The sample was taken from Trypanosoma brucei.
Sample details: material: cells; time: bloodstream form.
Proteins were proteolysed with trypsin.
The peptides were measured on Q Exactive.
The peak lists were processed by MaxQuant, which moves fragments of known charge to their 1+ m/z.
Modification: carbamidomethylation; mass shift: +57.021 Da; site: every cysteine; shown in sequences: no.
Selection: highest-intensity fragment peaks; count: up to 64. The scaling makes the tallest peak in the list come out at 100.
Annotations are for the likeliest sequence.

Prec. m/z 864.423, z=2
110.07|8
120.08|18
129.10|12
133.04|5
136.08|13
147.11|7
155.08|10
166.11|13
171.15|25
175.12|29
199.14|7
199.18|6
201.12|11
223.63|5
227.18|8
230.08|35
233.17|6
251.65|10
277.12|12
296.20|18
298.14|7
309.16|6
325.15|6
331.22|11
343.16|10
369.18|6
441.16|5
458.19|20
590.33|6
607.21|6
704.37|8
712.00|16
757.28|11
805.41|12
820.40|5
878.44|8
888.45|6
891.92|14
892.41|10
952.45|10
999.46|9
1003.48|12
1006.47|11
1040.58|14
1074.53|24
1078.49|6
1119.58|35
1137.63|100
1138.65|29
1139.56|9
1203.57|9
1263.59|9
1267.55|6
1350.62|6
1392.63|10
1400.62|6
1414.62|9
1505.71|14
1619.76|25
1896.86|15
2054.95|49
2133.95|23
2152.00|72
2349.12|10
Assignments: 175.12 y1+ +R | 704.37 y6+ | 805.41 y7+ +T | 952.45 y8+ +M[Oxidation] | 1267.55 y11+ +EAD | 1414.62 y12+ +F | 201.12 b2+ +LS | 590.33 b5+ +IFE | 888.45 y8-CH4SO+ | 1003.48 y9-CH4SO+ | 1350.62 y12-CH4SO+ | 296.20 b3-H2O+ | 1006.47 b9-H2O+ | 120.08 Imm-F
Proposed peptide: LSIFEADM[Oxidation]TNTNSLR (90%)
Mods: oxidation on M8 | Molecular formula: C72H118N20O27S | Calculated mass: 1726.8196 Da | Matched intensity: 17% | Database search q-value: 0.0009 | Protein match: NAD-dependent epimerase/dehydratase domain-containing protein (Tb04.2L9.850, Q581S7) | Residues: 183-197 | Taxon: Trypanosoma brucei | Order not shown by the fragments: L1-S2, A6-D7, N10-L14